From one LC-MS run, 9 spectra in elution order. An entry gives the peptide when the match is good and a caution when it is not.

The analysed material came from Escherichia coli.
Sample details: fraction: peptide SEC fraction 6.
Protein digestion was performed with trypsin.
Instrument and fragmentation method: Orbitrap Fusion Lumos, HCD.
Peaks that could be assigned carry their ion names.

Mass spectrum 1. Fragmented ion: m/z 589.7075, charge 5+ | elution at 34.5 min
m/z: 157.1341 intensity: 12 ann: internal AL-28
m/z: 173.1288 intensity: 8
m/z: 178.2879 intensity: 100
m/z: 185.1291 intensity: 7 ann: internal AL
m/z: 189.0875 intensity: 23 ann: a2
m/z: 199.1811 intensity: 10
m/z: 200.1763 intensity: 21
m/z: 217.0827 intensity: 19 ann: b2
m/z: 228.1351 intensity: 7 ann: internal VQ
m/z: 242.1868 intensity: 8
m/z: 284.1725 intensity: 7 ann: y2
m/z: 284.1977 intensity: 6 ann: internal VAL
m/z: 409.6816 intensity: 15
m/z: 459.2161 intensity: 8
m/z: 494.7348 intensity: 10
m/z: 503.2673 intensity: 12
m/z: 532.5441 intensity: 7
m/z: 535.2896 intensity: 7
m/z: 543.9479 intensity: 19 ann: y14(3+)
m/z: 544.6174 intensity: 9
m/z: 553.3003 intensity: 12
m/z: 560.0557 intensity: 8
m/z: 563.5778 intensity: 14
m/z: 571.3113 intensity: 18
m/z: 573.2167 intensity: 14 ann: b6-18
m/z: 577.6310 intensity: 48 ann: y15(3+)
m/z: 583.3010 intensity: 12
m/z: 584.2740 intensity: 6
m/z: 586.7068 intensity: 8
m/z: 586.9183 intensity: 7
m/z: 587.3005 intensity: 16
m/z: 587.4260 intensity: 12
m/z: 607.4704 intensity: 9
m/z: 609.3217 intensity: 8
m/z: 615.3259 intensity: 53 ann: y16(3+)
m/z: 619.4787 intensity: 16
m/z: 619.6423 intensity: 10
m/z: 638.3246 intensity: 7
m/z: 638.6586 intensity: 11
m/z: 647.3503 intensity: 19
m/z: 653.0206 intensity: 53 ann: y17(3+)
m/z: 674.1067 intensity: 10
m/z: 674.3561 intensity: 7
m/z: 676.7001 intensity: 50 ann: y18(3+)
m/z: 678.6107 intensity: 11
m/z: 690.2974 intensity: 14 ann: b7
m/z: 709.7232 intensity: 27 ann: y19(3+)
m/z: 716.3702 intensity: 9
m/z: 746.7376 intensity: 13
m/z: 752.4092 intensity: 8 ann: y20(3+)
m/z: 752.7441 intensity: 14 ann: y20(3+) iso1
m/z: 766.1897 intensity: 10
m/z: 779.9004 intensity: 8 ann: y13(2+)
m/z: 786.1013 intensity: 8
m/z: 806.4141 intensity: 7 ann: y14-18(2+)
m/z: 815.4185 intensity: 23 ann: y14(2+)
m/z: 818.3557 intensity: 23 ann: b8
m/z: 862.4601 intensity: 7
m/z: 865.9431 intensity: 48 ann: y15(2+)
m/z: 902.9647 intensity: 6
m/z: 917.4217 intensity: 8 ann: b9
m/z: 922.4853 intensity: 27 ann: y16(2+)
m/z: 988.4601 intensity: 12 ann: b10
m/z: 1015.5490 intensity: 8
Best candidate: DTGSTEVQVALLTAQINHLQGHFAEHK
Certainty: 0.90
Formula: C128H202N38O42
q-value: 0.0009
Protein: Small ribosomal subunit protein uS15 (rpsO, Q8X9M2)
Neutral mass: 2943.501 Da
Termini: one end was not made by the enzyme

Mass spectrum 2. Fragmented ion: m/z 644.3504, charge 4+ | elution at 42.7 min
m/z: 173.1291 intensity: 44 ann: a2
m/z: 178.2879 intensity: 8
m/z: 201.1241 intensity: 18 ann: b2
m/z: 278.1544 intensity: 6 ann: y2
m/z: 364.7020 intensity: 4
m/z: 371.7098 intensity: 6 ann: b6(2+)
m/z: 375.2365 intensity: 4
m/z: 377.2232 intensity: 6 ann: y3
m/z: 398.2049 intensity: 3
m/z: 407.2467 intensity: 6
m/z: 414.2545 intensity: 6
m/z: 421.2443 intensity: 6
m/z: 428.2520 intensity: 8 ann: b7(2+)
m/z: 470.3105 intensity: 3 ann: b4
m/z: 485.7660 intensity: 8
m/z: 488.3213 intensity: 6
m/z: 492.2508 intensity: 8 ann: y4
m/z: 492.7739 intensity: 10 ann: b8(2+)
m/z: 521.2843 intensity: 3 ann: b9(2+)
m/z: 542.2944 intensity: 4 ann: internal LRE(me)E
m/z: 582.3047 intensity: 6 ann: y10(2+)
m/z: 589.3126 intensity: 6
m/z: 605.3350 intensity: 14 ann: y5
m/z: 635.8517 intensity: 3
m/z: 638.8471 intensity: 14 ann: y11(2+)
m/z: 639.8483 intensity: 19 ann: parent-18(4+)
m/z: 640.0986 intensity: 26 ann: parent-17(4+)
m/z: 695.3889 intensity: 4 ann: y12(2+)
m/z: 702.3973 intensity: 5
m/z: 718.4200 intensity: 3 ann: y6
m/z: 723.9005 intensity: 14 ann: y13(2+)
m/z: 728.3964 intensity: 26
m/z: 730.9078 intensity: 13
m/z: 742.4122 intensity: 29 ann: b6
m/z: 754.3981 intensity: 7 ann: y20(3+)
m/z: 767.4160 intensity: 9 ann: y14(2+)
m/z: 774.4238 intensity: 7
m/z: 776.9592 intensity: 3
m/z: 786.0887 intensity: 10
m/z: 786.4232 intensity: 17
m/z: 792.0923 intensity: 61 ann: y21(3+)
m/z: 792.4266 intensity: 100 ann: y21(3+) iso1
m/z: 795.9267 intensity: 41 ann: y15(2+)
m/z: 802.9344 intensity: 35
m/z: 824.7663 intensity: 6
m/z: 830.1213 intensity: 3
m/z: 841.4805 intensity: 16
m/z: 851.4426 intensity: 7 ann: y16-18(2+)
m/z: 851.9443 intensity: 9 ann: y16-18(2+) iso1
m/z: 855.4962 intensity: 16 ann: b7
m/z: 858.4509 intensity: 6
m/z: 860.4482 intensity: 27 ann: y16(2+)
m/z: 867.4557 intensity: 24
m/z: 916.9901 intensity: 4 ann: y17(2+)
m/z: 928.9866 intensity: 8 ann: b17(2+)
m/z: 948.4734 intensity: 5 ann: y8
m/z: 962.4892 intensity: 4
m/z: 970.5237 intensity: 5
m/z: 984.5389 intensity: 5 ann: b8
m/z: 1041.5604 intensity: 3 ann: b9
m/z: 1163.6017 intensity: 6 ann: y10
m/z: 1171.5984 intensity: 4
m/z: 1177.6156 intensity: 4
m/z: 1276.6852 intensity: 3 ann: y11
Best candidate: SLLRE(me)EIEGSGILSKDDIIDVMK
Certainty: 0.40
Close rivals: SLLREE(me)IEGSGILSKDDIIDVMK (confidence 0.40); SLLREEIE(me)GSGILSKDDIIDVMK (confidence 0.05)
Protein: DNA-directed RNA polymerase subunit beta (rpoB, P0A8V4)
Neutral mass: 2573.372 Da

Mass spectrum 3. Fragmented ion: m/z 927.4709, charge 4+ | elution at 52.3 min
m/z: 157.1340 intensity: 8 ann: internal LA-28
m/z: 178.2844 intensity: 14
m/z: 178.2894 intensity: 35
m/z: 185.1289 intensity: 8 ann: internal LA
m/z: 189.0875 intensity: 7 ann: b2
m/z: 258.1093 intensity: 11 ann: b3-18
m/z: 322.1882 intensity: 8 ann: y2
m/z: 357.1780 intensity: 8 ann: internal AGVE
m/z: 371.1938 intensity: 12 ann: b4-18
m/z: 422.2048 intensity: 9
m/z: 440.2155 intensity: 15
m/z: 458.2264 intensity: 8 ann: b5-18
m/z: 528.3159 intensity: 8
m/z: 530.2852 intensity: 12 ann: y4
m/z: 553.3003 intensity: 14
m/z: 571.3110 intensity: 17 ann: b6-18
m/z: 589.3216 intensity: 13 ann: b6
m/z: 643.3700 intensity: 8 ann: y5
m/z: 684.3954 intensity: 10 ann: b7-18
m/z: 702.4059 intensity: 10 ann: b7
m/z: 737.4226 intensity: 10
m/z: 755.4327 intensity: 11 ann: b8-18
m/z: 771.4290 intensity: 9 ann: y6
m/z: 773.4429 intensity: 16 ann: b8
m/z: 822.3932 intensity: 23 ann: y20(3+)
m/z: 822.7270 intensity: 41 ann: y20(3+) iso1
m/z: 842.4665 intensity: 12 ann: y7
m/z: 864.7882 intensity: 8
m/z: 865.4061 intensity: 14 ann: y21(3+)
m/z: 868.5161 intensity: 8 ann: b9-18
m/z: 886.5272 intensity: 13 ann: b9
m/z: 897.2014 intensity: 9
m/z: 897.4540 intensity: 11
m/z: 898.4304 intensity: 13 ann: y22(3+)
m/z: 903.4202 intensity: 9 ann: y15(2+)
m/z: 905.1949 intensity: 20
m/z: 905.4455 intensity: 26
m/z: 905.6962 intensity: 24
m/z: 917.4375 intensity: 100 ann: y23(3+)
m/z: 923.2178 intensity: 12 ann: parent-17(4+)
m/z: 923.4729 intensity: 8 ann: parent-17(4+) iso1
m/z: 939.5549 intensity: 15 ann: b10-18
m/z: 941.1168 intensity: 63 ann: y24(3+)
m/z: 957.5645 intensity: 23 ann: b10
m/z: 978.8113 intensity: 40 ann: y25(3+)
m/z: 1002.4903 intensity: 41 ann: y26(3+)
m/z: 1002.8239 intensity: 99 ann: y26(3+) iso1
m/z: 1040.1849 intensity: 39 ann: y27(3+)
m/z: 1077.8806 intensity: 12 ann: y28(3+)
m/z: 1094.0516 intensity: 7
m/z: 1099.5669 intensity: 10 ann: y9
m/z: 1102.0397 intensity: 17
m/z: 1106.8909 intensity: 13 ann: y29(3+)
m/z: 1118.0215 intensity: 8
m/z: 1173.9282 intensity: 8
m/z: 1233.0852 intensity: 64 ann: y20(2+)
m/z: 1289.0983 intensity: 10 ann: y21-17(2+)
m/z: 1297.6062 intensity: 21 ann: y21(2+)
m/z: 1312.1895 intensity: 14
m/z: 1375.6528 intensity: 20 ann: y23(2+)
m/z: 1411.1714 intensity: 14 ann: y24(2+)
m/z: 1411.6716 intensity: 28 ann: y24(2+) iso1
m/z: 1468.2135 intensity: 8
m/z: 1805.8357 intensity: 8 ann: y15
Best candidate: TSSLSILAIAGVEPYQE(me)KPGEEYMNE(me)AQLAHFR
Certainty: 0.70
Close rivals: TSSLSILAIAGVEPYQEK(me)PGEEYMNE(me)AQLAHFR (confidence 0.10)
Neutral mass: 3705.854 Da

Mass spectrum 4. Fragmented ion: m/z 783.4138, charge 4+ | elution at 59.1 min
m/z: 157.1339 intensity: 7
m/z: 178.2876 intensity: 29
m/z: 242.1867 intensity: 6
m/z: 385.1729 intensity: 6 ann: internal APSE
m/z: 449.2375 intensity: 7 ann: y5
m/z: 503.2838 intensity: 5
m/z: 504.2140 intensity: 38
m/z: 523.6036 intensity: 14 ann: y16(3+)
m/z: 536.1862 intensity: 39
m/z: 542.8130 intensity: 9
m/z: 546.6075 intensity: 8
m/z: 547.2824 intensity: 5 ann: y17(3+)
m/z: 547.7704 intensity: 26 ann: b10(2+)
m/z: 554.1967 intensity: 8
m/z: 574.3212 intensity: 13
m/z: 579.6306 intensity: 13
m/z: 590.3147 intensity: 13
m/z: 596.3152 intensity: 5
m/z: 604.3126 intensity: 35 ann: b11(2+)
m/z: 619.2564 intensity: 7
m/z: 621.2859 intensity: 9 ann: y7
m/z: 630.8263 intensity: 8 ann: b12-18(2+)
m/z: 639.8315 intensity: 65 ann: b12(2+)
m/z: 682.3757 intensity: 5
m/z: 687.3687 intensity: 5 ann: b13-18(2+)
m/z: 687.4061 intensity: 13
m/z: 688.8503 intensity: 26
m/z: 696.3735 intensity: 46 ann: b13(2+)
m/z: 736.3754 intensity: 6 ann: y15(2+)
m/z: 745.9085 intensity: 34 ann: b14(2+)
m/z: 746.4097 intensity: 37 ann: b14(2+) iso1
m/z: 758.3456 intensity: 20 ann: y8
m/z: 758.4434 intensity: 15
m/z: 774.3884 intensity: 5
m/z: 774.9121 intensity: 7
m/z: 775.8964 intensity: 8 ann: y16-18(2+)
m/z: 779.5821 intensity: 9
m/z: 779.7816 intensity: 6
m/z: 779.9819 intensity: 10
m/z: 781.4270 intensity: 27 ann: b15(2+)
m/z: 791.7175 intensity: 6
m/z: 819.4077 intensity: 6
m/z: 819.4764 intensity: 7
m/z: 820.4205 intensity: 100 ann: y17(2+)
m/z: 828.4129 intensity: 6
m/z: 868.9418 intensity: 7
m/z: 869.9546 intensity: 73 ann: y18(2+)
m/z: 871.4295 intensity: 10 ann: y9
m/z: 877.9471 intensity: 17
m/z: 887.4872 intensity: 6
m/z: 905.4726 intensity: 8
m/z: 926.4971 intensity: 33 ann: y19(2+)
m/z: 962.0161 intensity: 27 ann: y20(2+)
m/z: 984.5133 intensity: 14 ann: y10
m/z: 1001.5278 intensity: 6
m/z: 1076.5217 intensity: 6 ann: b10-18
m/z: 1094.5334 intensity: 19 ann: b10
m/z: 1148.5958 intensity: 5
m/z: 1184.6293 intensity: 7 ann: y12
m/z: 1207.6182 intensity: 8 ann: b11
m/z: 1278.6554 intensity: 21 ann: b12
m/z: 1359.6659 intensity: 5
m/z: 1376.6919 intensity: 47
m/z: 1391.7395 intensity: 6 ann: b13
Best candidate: SPAMQHLLSEIALVAPSEATVLIHGDSGTGK with an M+1 precursor
Certainty: 0.90
Formula: C136H225N37O45S
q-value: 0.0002
Protein: Transcriptional regulatory protein ZraR (zraR, Q8X613)
Neutral mass: 3129.626 Da (M+1 peak)

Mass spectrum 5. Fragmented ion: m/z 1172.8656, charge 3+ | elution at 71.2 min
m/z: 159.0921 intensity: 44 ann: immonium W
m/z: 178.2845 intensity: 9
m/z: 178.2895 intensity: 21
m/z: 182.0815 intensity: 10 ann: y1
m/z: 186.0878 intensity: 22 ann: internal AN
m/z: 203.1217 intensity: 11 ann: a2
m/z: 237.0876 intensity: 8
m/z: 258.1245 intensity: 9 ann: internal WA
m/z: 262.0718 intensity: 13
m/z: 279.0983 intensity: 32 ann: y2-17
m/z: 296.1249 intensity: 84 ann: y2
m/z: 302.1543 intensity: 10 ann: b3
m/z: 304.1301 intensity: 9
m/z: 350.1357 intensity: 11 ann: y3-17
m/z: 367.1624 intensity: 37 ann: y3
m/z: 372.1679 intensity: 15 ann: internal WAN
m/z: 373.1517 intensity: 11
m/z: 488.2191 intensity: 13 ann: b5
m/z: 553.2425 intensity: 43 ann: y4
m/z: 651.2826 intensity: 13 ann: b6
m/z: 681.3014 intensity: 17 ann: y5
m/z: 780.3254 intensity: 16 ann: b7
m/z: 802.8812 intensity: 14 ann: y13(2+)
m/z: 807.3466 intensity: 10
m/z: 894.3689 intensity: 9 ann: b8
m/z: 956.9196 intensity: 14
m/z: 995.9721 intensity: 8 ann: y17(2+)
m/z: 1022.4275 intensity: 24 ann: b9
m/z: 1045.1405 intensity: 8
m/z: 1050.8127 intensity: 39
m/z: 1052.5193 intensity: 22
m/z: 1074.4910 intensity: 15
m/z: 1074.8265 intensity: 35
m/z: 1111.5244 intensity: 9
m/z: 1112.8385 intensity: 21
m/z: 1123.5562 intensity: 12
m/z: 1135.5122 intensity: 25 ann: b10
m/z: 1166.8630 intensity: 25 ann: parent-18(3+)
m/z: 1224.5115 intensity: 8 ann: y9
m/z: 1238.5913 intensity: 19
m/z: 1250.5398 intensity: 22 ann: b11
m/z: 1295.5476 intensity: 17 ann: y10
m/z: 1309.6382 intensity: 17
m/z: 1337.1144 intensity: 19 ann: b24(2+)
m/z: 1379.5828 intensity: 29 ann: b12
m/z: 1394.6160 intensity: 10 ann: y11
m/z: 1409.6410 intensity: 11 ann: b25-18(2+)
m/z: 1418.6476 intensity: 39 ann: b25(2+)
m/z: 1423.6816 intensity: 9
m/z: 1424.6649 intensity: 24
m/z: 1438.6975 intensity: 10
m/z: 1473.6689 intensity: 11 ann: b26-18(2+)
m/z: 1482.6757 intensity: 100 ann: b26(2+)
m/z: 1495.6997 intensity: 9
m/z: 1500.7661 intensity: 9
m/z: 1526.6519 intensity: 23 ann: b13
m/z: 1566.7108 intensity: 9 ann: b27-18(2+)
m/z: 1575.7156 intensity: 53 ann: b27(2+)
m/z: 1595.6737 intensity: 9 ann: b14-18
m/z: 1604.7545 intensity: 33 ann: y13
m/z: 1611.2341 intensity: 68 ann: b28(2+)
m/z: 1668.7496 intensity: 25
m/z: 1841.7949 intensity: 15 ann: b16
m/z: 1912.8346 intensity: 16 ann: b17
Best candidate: VMAADYENQLDEFSLDAPIVAHENYQWANY
Certainty: 0.99
Formula: C158H222N38O52S
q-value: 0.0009
Protein: Galactokinase (galK, P0A6T4)
Neutral mass: 3515.575 Da
Termini: one end was not made by the enzyme

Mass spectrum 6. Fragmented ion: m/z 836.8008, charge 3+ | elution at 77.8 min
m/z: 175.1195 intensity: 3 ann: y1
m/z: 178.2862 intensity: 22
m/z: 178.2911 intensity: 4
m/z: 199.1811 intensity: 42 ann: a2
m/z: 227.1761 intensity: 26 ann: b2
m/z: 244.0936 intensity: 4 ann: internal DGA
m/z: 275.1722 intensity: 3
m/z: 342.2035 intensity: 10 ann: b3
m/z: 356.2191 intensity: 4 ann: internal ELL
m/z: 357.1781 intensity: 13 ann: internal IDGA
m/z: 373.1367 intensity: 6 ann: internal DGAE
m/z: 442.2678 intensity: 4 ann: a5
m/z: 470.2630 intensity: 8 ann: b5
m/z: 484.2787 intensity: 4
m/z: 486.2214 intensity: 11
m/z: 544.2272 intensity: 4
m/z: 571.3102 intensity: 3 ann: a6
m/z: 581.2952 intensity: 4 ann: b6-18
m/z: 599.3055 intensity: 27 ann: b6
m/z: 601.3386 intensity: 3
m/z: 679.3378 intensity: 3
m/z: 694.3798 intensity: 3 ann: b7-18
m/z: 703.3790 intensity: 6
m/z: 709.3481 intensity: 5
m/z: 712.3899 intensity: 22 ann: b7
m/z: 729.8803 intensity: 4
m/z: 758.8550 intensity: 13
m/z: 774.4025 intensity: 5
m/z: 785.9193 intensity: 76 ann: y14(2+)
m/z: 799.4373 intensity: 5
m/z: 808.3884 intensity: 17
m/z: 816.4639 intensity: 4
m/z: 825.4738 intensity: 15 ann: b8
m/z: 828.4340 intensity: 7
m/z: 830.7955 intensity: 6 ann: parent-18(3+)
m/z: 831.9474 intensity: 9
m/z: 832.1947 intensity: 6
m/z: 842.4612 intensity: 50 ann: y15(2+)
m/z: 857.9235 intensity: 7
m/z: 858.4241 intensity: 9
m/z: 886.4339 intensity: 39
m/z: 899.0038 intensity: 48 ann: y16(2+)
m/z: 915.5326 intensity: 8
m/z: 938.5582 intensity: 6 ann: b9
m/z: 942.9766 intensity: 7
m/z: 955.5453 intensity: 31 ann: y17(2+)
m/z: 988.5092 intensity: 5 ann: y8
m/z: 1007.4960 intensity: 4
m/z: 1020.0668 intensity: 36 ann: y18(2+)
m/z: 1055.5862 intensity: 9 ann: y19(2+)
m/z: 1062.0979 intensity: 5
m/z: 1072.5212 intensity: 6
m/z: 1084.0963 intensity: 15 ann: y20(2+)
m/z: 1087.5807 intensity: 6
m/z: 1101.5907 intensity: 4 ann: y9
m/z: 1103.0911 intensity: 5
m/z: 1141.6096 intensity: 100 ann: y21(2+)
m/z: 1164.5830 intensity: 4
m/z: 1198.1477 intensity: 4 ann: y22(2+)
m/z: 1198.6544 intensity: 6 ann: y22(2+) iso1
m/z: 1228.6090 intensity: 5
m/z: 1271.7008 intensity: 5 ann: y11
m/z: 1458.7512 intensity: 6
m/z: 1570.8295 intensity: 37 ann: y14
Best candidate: IIDGAELLIPMAGLINKE(me)DELAR
Certainty: 0.35
Close rivals: IIDGAELLIPMAGLINKEDE(me)LAR (confidence 0.35); IIDGAELLIPMAGLINKED(me)ELAR (confidence 0.15)
Protein: Valine--tRNA ligase (valS, Q8XCB3)
Neutral mass: 2507.381 Da

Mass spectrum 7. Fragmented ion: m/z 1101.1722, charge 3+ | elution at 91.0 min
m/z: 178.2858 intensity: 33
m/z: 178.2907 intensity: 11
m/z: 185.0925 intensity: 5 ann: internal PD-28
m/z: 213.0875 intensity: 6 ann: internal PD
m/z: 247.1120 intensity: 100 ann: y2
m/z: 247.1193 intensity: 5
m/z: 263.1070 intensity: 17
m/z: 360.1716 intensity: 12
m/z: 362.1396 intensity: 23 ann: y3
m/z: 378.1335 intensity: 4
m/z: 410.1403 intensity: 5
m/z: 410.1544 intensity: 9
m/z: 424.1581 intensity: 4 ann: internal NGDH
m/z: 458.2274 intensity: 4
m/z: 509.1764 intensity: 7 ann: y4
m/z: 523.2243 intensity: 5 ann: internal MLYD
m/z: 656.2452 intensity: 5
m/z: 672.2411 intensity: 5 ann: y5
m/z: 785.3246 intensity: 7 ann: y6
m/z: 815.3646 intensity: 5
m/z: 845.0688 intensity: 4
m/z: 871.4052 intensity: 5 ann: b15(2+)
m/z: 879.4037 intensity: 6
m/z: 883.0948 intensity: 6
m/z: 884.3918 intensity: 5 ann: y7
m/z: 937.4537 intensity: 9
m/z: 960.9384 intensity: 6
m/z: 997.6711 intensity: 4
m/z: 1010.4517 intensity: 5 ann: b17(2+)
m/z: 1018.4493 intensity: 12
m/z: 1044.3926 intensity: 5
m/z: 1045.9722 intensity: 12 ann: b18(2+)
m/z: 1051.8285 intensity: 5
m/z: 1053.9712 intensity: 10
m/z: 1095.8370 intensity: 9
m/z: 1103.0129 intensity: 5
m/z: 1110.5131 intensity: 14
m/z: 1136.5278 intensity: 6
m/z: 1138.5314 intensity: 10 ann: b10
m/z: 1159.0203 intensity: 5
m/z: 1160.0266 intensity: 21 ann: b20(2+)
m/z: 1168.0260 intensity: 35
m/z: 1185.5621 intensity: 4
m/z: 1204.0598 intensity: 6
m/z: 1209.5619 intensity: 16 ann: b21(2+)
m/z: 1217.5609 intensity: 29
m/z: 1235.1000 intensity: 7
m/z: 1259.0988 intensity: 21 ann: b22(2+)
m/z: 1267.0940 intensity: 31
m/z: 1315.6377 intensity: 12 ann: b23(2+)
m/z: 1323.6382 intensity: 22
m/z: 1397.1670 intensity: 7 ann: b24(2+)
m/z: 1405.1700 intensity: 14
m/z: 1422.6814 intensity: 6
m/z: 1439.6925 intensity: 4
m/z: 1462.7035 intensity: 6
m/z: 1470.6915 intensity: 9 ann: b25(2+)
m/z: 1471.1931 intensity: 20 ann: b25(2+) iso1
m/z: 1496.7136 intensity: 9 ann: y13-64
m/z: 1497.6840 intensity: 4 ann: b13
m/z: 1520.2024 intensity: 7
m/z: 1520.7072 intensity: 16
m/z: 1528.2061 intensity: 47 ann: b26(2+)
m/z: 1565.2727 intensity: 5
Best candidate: TYLNGDHVTHPDFMLYDALDVVLYM(ox)DPM
Certainty: 0.55
Close rivals: TYLNGDHVTHPDFM(ox)LYDALDVVLYMDPM (confidence 0.30)
Protein: Glutathione S-transferase class-mu 26 kDa isozyme (P08515)
Neutral mass: 3300.495 Da

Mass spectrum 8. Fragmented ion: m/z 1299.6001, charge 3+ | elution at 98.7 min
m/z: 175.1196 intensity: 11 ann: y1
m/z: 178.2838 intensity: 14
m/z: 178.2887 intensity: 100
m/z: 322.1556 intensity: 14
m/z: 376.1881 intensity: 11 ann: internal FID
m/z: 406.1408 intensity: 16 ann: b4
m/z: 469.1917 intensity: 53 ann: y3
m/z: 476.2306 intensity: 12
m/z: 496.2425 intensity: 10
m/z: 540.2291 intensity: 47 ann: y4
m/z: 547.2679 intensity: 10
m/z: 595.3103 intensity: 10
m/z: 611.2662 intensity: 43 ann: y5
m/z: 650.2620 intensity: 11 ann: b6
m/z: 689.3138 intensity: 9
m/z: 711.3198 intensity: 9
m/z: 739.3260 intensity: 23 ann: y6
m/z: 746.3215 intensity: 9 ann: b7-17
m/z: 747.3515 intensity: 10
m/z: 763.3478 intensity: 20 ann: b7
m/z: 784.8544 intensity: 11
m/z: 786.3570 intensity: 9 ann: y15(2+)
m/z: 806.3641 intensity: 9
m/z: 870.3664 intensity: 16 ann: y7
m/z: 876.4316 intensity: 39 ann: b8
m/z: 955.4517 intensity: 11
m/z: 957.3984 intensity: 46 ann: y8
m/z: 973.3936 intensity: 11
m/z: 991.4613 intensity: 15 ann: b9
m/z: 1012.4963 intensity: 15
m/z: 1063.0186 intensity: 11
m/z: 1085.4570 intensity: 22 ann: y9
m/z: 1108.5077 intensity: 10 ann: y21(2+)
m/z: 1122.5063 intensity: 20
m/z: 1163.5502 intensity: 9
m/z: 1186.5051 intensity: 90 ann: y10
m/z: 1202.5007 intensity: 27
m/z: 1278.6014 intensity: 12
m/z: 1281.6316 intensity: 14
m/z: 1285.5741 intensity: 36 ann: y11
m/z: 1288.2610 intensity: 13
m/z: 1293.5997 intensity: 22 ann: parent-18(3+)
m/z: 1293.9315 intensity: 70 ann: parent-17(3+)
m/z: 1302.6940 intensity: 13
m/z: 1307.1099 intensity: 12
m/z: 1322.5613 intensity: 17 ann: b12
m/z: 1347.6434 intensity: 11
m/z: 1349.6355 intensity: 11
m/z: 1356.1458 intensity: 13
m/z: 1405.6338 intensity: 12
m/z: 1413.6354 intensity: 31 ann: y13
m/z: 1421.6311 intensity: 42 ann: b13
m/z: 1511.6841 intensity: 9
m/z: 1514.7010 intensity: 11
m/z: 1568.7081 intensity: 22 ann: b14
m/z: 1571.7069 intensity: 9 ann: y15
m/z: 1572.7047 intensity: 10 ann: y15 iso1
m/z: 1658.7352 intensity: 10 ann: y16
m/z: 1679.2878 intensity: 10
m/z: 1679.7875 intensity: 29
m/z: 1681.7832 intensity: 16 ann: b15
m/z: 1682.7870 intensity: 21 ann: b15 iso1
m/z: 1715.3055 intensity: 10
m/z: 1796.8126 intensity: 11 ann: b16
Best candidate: SGM(ox)NPFLLDSEDVFIDLLTDSGTGAVTQSMQAAMM(diox)R
Certainty: 0.60
Close rivals: SGM(ox)NPFLLDSEDVFIDLLTDSGTGAVTQSMQAAM(diox)MR (confidence 0.30)
Protein: Tryptophanase (tnaA, Q8XB34)
Neutral mass: 3895.778 Da

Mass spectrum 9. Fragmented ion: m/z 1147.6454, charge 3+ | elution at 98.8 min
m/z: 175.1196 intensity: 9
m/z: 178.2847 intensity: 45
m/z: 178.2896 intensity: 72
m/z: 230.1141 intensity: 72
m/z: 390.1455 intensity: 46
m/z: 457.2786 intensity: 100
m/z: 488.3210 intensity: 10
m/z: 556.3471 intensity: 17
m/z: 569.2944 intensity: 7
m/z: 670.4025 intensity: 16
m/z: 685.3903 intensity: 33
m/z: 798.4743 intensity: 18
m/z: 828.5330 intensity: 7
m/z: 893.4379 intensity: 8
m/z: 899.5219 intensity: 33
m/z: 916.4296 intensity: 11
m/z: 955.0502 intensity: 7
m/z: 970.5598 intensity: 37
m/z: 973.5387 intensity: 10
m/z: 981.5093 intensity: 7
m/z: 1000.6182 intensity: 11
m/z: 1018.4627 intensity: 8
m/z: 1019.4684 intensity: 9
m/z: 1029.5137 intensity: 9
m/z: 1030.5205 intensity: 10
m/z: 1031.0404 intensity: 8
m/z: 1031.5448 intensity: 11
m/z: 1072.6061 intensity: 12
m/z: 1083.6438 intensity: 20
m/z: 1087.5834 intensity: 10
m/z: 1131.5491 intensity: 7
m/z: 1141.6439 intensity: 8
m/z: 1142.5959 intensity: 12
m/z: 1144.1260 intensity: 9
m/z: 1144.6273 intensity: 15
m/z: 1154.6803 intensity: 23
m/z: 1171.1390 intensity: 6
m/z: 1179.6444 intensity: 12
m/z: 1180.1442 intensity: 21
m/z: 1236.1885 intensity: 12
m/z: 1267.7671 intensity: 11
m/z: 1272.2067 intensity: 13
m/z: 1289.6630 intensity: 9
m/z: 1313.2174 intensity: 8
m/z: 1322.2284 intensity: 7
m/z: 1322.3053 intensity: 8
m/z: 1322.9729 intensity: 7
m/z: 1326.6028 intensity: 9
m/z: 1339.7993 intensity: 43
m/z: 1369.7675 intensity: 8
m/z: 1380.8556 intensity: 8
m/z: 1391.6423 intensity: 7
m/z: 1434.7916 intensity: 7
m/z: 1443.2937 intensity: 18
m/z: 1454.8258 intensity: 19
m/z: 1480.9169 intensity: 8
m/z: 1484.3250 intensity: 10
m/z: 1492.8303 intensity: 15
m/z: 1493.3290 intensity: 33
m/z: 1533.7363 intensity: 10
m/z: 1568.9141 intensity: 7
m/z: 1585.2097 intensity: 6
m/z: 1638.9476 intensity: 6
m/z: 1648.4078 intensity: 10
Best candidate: not identified
Neutral mass: 3439.914 Da